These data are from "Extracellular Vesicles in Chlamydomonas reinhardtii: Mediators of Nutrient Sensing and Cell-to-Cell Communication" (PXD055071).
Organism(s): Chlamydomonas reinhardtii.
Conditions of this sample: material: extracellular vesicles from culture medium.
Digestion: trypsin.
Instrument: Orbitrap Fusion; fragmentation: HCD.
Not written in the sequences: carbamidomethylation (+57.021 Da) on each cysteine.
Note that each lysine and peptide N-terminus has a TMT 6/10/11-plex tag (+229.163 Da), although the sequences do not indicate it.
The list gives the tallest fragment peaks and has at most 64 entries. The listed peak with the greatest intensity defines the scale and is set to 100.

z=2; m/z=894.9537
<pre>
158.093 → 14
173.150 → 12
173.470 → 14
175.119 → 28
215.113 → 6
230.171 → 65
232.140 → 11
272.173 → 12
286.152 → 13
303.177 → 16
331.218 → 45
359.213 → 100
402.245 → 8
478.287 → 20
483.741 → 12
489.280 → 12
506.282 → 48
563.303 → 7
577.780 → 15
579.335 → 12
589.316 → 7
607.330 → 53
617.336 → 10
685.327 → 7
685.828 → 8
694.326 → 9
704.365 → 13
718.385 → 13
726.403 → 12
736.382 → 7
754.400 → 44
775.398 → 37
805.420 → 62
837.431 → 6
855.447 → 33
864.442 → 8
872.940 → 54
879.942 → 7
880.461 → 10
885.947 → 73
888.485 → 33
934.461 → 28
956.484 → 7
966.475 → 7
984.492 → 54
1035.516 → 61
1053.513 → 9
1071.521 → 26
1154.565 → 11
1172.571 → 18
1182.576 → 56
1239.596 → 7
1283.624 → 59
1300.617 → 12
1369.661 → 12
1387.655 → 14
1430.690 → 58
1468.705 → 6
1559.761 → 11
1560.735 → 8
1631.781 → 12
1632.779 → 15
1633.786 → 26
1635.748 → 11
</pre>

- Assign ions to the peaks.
  y1	175.119
y2	232.140
y3	303.177
y4	402.245
y5	489.280
y6	617.336
y7	718.385
y8	805.420
y9	934.461
y10	1035.516
y11	1182.576
y12	1283.624
y13	1430.690
b1	359.213
b2	506.282
b3	607.330
b4	754.400
b5	855.447
b6	984.492
b7	1071.521
b8	1172.571
b9	1300.617
b10	1387.655
y1-NH3	158.093
y2-NH3	215.113
y3-NH3	286.152
b3-H2O	589.316
b4-H2O	736.382
b5-H2O	837.431
b6-H2O	966.475
b7-H2O	1053.513
b8-H2O	1154.565
b10-H2O	1369.661
b11-H2O	1468.705
a1	331.218
a2	478.287
a3	579.335
a4	726.403
parent-H2O 2+	885.947
whole tag	230.171

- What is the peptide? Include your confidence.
  EFTFTESTQSVAGR - high

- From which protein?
  Cytoplasmic dynein 2 heavy chain 1 (DHC1B, Q9SMH5), residues 1335 to 1348 (shared; other genes: 1).

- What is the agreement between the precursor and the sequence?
  With a calculated m/z of 894.9519, the error comes to +2.0 ppm.

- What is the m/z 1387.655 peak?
  The ion b10 accounts for m/z 1387.655: the first 10 residues (EFTFTESTQS), charge 1+.

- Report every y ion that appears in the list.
  y1, y2, y3, y4, y5, y6, y7, y8, y9, y10, y11, y12 and y13.